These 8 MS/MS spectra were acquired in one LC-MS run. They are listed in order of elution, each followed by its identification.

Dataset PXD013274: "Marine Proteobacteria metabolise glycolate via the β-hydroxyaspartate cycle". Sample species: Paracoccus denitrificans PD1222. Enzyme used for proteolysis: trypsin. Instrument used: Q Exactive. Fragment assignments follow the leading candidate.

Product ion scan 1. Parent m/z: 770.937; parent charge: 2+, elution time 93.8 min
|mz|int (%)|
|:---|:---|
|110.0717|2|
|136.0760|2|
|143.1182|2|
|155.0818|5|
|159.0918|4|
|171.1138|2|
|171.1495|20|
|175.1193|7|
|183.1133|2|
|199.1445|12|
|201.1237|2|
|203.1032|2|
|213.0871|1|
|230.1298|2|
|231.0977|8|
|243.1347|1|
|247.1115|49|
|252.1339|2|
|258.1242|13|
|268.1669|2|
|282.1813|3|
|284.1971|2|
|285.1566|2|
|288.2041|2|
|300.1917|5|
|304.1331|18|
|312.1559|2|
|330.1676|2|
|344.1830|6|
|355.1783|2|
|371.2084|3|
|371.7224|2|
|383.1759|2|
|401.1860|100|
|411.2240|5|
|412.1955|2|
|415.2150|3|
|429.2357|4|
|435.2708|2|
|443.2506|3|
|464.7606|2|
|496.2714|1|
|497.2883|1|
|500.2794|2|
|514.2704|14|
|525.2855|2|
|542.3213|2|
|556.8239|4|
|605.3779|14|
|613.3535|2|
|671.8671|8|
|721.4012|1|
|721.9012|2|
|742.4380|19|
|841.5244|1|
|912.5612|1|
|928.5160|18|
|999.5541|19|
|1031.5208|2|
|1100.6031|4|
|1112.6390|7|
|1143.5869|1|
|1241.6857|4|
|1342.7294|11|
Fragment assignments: 175.1193 y1 +R, 288.2041 y2 +I, 435.2708 y3 +F, 605.3779 y5 +GL, 742.4380 y6 +H, 371.7224 y6^2+, 928.5160 y7 +W, 464.7606 y7^2+, 999.5541 y8 +A, 500.2794 y8^2+, 1112.6390 y9 +L, 556.8239 y9^2+, 1241.6857 y10 +E, 1342.7294 y11 +T, 671.8671 y11^2+, 721.4012 y12^2+ +V, 199.1445 b2 +VV, 300.1917 b3 +T, 429.2357 b4 +E, 542.3213 b5 +L, 613.3535 b6 +A, 282.1813 b3-H2O, 411.2240 b4-H2O, 171.1495 a2, 143.1182 int. GL-CO, 171.1138 int. GL, 183.1133 int. VT-H2O, 201.1237 int. VT, 203.1032 int. TE-CO, 213.0871 int. TE-H2O, 230.1298 int. AW-CO, 231.0977 int. TE, 243.1347 int. EL, 258.1242 int. AW, 312.1559 int. VTE-H2O, 330.1676 int. VTE, 344.1830 int. TEL, 371.2084 int. LAW, 443.2506 int. VTEL, 110.0717 H immonium, 159.0918 W immonium, 721.9012 y12^2+ M+1
Candidates: {"VVTELAWHGLFIR": "near certain"}
Formula: C74H113N19O17
Explained intensity: 52%
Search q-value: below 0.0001
Taxon: Paracoccus denitrificans
Measured neutral mass: 1539.859 Da

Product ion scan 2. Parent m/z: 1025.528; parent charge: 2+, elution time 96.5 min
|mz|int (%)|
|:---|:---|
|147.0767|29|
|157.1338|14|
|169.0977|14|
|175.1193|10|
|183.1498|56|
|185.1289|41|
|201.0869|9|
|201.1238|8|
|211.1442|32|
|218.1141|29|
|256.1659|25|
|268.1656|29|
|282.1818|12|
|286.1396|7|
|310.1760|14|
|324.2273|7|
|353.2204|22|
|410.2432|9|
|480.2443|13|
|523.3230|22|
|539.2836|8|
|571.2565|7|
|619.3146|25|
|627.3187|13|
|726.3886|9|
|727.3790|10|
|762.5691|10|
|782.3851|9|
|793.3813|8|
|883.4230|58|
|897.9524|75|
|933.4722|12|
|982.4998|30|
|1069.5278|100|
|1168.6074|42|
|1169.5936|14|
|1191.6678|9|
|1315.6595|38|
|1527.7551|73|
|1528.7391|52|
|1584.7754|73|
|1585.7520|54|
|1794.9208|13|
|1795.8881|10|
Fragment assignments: 175.1193 y1 +R, 619.3146 y7, 782.3851 y8 +Y, 883.4230 y9 +T, 982.4998 y10 +V, 1069.5278 y11 +S, 1168.6074 y12 +V, 1315.6595 y13 +F, 1527.7551 y15 +PD, 1584.7754 y16 +G, 1794.9208 y18 +PL, 897.9524 y18^2+, 933.4722 y19^2+ +A, 185.1289 b2 +AL, 256.1659 b3 +A, 353.2204 b4 +P, 523.3230 b6 +LG, 157.1338 a2, 169.0977 int. AP, 183.1498 int. PL-CO, 201.1238 int. VT, 211.1442 int. PL, 268.1656 int. PLG, 282.1818 int. LAP, 480.2443 int. PLGPD, 627.3187 int. PLGPDF
Candidates: {"ALAPLGPDFVSVTYGAGGTTR": "very likely"}
Formula: C92H144N24O29
Explained intensity: 74%
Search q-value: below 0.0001
Taxon: Paracoccus denitrificans
Measured neutral mass: 2049.041 Da

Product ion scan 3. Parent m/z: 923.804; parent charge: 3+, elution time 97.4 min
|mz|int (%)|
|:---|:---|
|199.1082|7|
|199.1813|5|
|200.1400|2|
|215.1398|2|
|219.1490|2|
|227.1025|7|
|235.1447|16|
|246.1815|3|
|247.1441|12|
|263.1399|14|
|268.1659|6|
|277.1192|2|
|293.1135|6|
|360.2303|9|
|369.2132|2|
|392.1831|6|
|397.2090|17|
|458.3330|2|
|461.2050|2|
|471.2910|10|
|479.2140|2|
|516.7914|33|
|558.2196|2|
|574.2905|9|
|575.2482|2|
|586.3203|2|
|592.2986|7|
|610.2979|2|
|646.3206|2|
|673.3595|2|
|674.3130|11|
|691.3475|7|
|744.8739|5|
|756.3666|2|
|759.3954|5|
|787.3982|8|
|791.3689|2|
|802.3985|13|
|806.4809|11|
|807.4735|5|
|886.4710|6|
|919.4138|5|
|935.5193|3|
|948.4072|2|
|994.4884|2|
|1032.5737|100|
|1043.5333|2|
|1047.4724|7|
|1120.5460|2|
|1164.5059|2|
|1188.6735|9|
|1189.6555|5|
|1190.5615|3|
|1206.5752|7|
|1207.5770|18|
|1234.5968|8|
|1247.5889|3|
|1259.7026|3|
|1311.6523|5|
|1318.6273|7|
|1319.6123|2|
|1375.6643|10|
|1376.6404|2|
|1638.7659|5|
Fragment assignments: 246.1815 y2 +VK, 458.3330 y4 +VL, 360.2303 y6^2+ +FN, 806.4809 y7 +S, 935.5193 y8 +E, 1032.5737 y9 +P, 516.7914 y9^2+, 1188.6735 y11 +GV, 1259.7026 y12 +A, 263.1399 b2 +VY, 392.1831 b3 +E, 479.2140 b4 +S, 592.2986 b5 +I, 1120.5460 b10, 1234.5968 b11 +N, 791.3689 b14^2+ +FEA, 1638.7659 b15 +G, 586.3203 y11-NH3^2+, 759.3954 y14-H2O^2+, 461.2050 b4-H2O, 574.2905 b5-H2O, 673.3595 b6-H2O, 235.1447 a2, 199.1082 int. PE-CO, 227.1025 int. PE, 277.1192 int. FE, 293.1135 int. YE, 575.2482 int. PESFN, 674.3130 int. PESFNV
Candidates: {"VYESIVKGEDNFEAGVPESFNVLVK": "near certain"}
Formula: C126H193N29O41
Explained intensity: 60%
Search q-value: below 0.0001
Taxon: Paracoccus denitrificans
Measured neutral mass: 2768.390 Da

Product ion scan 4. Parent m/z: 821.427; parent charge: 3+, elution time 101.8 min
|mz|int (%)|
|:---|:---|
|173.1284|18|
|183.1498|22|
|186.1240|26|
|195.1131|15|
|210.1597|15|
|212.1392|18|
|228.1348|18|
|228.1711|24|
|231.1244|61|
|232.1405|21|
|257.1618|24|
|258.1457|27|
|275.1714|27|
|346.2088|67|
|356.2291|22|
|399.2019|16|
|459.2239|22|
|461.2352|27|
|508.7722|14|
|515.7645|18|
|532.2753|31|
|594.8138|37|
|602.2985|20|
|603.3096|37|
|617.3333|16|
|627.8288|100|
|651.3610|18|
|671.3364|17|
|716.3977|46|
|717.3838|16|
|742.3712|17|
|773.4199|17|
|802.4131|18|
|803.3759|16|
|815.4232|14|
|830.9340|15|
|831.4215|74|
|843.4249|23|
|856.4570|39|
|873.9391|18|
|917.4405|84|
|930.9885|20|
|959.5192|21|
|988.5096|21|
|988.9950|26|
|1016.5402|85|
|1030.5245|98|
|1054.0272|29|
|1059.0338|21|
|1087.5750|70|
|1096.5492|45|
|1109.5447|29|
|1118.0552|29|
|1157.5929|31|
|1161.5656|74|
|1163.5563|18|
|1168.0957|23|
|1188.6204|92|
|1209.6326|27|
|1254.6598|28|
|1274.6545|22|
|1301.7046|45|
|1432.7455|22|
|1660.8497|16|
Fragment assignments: 275.1714 y2 +QK, 346.2088 y3 +A, 461.2352 y4 +D, 231.1244 y4^2+, 532.2753 y5 +A, 603.3096 y6 +A, 716.3977 y7 +L, 831.4215 y8 +D, 959.5192 y9 +K, 1016.5402 y10 +G, 508.7722 y10^2+, 1087.5750 y11 +A, 1188.6204 y12 +T, 594.8138 y12^2+, 1301.7046 y13 +L, 651.3610 y13^2+, 1432.7455 y14 +M, 773.4199 y15^2+ +L, 1660.8497 y16 +D, 830.9340 y16^2+, 930.9885 y18^2+ +TV, 988.5096 y19^2+ +D, 1054.0272 y20^2+ +M, 1118.0552 y21^2+ +Q, 228.1711 b2 +KV, 356.2291 b3 +Q, 602.2985 b5 +MD, 802.4131 b7 +TV, 917.4405 b8 +D, 459.2239 b8^2+, 1030.5245 b9 +L, 515.7645 b9^2+, 1161.5656 b10 +M, 1274.6545 b11 +L, 873.9391 b16^2+, 1059.0338 b20^2+, 257.1618 y2-H2O, 258.1457 y2-NH3, 1109.5447 y21-NH3^2+, 210.1597 b2-H2O, 815.4232 precursor-H2O^3+, 186.1240 int. GK, 228.1348 int. VQ
Candidates: {"KVQMDTVDLMLTAGKDLAADAQK": "near certain"}
Formula: C104H180N28O36S2
Explained intensity: 73%
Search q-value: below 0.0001
Taxon: Paracoccus denitrificans
Measured neutral mass: 2461.259 Da

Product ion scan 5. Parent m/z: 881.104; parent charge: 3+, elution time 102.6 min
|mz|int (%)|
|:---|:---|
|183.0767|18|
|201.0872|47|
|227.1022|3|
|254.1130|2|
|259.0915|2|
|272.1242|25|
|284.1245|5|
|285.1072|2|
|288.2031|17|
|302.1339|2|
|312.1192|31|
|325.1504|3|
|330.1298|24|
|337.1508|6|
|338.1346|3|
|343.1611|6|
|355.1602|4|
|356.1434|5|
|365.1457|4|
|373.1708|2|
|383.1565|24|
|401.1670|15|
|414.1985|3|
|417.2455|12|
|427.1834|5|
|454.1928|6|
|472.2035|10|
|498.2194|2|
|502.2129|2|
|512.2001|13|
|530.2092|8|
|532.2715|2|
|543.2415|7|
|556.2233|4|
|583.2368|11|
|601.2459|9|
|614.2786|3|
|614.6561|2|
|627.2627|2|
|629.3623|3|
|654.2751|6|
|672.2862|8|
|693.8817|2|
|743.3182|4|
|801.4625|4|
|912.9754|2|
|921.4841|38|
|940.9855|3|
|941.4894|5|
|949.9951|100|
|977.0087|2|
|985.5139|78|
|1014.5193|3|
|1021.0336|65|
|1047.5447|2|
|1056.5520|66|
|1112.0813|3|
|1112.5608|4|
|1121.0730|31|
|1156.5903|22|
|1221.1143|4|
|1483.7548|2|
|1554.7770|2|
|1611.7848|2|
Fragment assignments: 288.2031 y2 +LR, 417.2455 y3 +E, 532.2715 y4 +D, 801.4625 y6 +IR, 629.3623 y10^2+, 693.8817 y11^2+ +E, 921.4841 y15^2+, 949.9951 y16^2+ +G, 985.5139 y17^2+ +A, 1021.0336 y18^2+ +A, 1056.5520 y19^2+ +A, 1121.0730 y20^2+ +E, 1156.5903 y21^2+ +A, 1221.1143 y22^2+ +E, 201.0872 b2 +EA, 330.1298 b3 +E, 401.1670 b4 +A, 530.2092 b5 +E, 601.2459 b6 +A, 672.2862 b7 +A, 743.3182 b8 +A, 1014.5193 y8-NH3, 912.9754 y15-NH3^2+, 940.9855 y16-H2O^2+, 941.4894 y16-NH3^2+, 977.0087 y17-NH3^2+, 1047.5447 y19-H2O^2+, 1112.5608 y20-NH3^2+, 183.0767 b2-H2O, 312.1192 b3-H2O, 383.1565 b4-H2O, 512.2001 b5-H2O, 583.2368 b6-H2O, 654.2751 b7-H2O, 302.1339 a3, 373.1708 a4, 502.2129 a5, 254.1130 int. AEA-H2O, 259.0915 int. EE, 272.1242 int. AEA, 343.1611 int. AEAA
Candidates: {"EAEAEAAAGPTQEELLTEIRDELR": "near certain"}
Formula: C110H181N31O44
Explained intensity: 89%
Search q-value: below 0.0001
Taxon: Paracoccus denitrificans
Measured neutral mass: 2640.290 Da

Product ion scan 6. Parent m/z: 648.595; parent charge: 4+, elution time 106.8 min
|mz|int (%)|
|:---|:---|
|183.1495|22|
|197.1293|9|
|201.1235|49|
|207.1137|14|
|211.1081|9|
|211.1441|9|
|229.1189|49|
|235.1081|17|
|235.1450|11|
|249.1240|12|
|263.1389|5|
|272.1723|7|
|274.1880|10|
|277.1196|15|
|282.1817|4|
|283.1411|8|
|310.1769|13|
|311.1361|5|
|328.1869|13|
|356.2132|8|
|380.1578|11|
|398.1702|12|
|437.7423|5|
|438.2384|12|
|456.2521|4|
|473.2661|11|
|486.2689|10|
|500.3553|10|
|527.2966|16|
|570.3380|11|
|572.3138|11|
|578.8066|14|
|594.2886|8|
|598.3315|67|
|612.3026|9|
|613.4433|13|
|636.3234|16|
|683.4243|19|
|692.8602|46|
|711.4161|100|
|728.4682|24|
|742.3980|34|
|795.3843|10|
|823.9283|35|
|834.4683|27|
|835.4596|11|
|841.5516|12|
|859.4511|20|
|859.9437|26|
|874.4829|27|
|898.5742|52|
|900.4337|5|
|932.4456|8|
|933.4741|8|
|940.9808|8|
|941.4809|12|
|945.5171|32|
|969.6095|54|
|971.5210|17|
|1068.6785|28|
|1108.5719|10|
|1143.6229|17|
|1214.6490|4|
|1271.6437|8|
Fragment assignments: 834.4683 y7, 971.5210 y8 +H, 486.2689 y8^2+, 578.8066 y10^2+ +NA, 1271.6437 y11 +D, 636.3234 y11^2+, 692.8602 y12^2+ +L, 742.3980 y13^2+ +V, 823.9283 y14^2+ +Y, 859.4511 y15^2+ +A, 940.9808 y16^2+ +Y, 456.2521 b4, 527.2966 b5 +A, 598.3315 b6 +A, 711.4161 b7 +L, 356.2132 b7^2+, 874.4829 b8 +Y, 437.7423 b8^2+, 945.5171 b9 +A, 473.2661 b9^2+, 1108.5719 b10 +Y, 570.3380 a6, 683.4243 a7, 197.1293 int. PV, 207.1137 int. YA-CO, 235.1081 int. YA, 235.1450 int. YV-CO, 263.1389 int. YV, 398.1702 int. YAY, 941.4809 y16^2+ M+1
Candidates: {"RGELAALYAYVLDNAHGKPVMFR": "near certain"}
Formula: C118H183N33O31S
Explained intensity: 53%
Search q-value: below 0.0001
Taxon: Paracoccus denitrificans
Measured neutral mass: 2590.351 Da
Probable co-eluting peptide: EVVAGLDILIVR/2 at m/z 648.90, with 229.1189 b2, 274.1880 y2, 328.1869 b3, 500.3553 y4, 613.4433 y5, 728.4682 y6, 841.5516 y7, 898.5742 y8, 969.6095 y9, 1068.6785 y10

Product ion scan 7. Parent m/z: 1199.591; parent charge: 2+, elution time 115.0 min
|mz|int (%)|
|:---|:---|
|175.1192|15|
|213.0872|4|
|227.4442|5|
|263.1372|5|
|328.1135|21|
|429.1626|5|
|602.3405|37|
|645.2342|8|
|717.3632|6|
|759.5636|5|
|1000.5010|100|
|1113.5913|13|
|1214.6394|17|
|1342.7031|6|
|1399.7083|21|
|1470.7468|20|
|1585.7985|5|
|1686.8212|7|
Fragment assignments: 175.1192 y1 +R, 602.3405 y4 +WQL, 717.3632 y5 +D, 1000.5010 y7 +PW, 1113.5913 y8 +L, 1214.6394 y9 +T, 1342.7031 y10 +Q, 1399.7083 y11 +G, 1470.7468 y12 +A, 1585.7985 y13 +D, 1686.8212 y14 +T, 213.0872 int. PD, 328.1135 int. PDD, 429.1626 int. PDDT, 645.2342 int. PDDTTD
Candidates: {"LGLPDDTTDAGQTLPWDWQLR": "near certain"}
Formula: C107H160N28O35
Explained intensity: 95%
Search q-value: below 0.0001
Taxon: Paracoccus denitrificans
Measured neutral mass: 2397.167 Da

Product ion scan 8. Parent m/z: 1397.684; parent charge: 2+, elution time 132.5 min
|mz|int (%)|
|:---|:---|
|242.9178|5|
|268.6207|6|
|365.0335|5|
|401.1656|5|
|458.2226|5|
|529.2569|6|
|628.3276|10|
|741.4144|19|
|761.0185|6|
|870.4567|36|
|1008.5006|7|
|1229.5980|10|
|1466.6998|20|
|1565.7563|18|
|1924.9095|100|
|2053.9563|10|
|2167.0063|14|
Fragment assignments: 1008.5006 y9, 1466.6998 y13, 1565.7563 y14 +V, 1924.9095 y17 +PFD, 2053.9563 y18 +E, 2167.0063 y19 +L, 458.2226 b4, 628.3276 b6 +GI, 741.4144 b7 +L, 870.4567 b8 +E, 1229.5980 b11 +PFD, 401.1656 int. DDGI
Candidates: {"VKDDGILEPFDVSLEEAQTMVMTAR": "very likely"}
Formula: C120H196N30O42S2
Explained intensity: 90%
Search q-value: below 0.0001
Taxon: Paracoccus denitrificans
Measured neutral mass: 2793.353 Da